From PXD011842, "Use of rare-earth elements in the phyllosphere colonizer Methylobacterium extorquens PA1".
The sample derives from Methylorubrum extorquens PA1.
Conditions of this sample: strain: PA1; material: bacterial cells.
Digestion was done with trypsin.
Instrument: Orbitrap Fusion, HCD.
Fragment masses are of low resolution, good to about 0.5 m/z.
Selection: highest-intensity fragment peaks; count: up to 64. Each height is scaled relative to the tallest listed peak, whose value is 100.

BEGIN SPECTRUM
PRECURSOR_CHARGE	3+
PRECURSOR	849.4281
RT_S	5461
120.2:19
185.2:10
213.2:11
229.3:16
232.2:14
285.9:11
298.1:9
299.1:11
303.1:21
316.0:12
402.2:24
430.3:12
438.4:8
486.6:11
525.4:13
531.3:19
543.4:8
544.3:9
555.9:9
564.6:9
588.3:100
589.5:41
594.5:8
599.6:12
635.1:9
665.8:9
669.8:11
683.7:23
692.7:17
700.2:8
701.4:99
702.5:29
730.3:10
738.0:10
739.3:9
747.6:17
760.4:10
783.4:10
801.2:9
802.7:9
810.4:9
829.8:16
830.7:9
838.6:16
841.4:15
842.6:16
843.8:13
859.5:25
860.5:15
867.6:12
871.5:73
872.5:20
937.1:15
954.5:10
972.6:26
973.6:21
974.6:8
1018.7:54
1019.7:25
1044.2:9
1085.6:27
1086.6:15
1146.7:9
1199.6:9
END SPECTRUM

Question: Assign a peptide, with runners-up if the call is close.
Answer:
  EREEWELLNNSQFGLLGEVAGR (high)

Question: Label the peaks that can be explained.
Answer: y6 = 588.3, y7 = 701.4, y9 = 871.5, y10 = 1018.7, y6 iso1 = 589.5, y7 iso1 = 702.5, b8 = 1085.6, b7 = 972.6, b6 = 859.5, y10 iso1 = 1019.7, y4 = 402.2, y3 = 303.1, y9 iso1 = 872.5, imm F = 120.2, y5 = 531.3, b13(2+) = 838.6, b6-H2O = 841.4, b6 iso1 = 860.5, b8 iso1 = 1086.6, y2 = 232.2, b6(2+) = 430.3, b5 = 730.3, b7-H2O = 954.5, b4 = 544.3, y11 = 1146.7, b9 = 1199.6, b8(2+) = 543.4